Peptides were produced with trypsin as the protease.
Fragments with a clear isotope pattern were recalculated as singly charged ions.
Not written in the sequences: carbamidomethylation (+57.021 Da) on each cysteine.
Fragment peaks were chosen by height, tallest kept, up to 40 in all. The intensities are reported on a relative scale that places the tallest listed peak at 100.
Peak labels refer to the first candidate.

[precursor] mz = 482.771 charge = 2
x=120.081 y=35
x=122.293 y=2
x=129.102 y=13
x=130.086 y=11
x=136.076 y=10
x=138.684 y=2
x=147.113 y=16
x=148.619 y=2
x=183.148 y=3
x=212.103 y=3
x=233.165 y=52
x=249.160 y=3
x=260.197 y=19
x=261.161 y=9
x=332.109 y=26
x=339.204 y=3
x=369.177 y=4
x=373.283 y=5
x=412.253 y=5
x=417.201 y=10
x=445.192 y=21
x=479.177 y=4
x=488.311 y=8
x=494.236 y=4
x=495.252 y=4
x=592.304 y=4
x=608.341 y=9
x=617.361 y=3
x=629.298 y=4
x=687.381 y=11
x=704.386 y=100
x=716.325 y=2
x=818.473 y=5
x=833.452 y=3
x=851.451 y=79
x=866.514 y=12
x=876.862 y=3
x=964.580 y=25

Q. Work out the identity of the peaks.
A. {"y1": 147.113, "y2": 260.197, "y3": 373.283, "y4": 488.311, "y5": 617.361, "y6": 704.386, "y7": 851.451, "b2": 261.161, "y1-H2O": 129.102, "y1-NH3": 130.086, "y7-H2O": 833.452, "a2": 233.165, "internal SED": 332.109, "internal SEDI": 445.192, "internal FSED": 479.177, "imm F": 120.081}

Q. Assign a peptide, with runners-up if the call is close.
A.
* IFSEDIIK [0.99]